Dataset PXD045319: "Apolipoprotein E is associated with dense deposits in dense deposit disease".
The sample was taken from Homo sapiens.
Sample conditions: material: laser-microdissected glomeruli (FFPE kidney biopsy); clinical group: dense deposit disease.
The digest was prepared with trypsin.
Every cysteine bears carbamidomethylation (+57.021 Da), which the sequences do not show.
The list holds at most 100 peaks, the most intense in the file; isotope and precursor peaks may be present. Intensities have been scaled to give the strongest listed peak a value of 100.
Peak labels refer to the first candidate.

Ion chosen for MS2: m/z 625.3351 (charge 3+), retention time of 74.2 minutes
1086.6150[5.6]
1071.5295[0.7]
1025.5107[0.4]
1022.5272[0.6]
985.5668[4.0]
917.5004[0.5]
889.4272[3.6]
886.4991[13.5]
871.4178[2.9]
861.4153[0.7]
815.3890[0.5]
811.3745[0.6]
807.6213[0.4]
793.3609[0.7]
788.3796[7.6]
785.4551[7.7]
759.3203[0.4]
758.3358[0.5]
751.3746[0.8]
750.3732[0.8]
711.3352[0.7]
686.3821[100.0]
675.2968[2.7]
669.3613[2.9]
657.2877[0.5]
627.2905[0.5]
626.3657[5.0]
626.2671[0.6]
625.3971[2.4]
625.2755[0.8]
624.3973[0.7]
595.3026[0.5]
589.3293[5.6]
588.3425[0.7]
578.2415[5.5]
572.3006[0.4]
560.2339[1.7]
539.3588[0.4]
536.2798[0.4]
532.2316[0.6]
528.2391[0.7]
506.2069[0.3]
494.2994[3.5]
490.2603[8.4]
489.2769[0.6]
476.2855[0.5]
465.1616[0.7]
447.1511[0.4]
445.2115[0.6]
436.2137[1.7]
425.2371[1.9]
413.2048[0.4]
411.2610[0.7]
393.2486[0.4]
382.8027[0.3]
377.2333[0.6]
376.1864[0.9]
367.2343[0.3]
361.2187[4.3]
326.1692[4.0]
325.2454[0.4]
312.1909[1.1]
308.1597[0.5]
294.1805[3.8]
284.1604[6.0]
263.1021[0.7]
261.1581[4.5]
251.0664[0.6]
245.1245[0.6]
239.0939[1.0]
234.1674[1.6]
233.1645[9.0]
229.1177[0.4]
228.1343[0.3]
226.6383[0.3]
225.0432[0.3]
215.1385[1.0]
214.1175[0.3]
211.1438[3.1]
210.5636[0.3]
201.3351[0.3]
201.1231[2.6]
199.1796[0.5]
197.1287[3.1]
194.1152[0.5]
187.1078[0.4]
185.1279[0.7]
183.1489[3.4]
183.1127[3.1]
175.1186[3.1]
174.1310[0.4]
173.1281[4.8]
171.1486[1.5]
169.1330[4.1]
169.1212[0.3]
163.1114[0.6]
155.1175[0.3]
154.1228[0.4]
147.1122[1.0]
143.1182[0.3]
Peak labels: 169.1330: int VP-CO, 173.1281: int TV-CO, 174.1310: int TV-CO isotope, 175.1186: y1, 183.1127: int TV-H2O, 183.1489: int PI-CO, 187.1078: int VS, 197.1287: int VP, 201.1231: int TV, 211.1438: int PI, 215.1385: int IT, 229.1177: int VE, 233.1645: a2, 234.1674: a2 isotope, 245.1245: y2-NH3, 261.1581: b2, 263.1021: int FD, 294.1805: int PIT-H2O, 312.1909: int PIT, 326.1692: int DPI, 361.2187: y3, 376.1864: b3, 411.2610: int PITV, 413.2048: int SDPI, 425.2371: int VPVE, 445.2115: b4-H2O, 465.1616: int FDSD, 490.2603: y4, 560.2339: b5-H2O, 572.3006: y5-NH3, 578.2415: b5, 589.3293: y5, 657.2877: b6-H2O, 669.3613: y6-NH3, 675.2968: b6, 686.3821: y6, 785.4551: y7, 788.3796: b7, 871.4178: b8-H2O, 886.4991: y8, 889.4272: b8, 985.5668: y9, 1071.5295: b10-H2O, 1086.6150: y10
Suggested sequence: LFDSDPITVTVPVEVSR
Conf.: 99%
Other contenders: nothing close
Modifications: none
Monoisotopic mass: 1872.9833 Da
Share of listed intensity explained: 84%
Backbone bonds with an ion: 13 of 16
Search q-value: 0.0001
Species: Homo sapiens
Measured neutral mass: 1872.983 Da
Residues whose order the peaks leave open: L1-F2, S4-D5, V15-S16